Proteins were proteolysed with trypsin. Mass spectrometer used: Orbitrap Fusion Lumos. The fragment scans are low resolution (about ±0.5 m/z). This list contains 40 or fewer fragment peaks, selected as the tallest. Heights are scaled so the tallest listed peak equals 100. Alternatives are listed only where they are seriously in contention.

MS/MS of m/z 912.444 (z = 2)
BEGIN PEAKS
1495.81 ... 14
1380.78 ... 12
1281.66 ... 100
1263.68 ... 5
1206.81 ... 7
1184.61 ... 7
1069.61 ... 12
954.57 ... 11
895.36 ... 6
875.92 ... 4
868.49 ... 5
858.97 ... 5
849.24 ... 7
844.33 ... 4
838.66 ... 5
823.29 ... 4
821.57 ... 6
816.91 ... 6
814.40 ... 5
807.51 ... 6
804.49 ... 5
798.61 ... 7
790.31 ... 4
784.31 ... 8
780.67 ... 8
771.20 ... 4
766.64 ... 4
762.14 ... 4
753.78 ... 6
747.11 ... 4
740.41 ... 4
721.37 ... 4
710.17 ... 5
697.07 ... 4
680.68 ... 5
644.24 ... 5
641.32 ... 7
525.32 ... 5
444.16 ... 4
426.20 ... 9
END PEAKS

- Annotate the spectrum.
  1281.66 y11, 1495.81 y13, 1069.61 y9, 1380.78 y12, 954.57 y8, 426.20 b5-H2O, 1184.61 y10, 641.32 y11++, 807.51 y7, 1263.68 y11-H2O, 525.32 b6-H2O, 444.16 b5

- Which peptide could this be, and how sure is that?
  GATVDVPDDFYALVADR
Reliability: high

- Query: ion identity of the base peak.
  The ion y11 gives the peak at m/z 1281.66; it corresponds to the last 11 residues (PDDFYALVADR), charge 1+.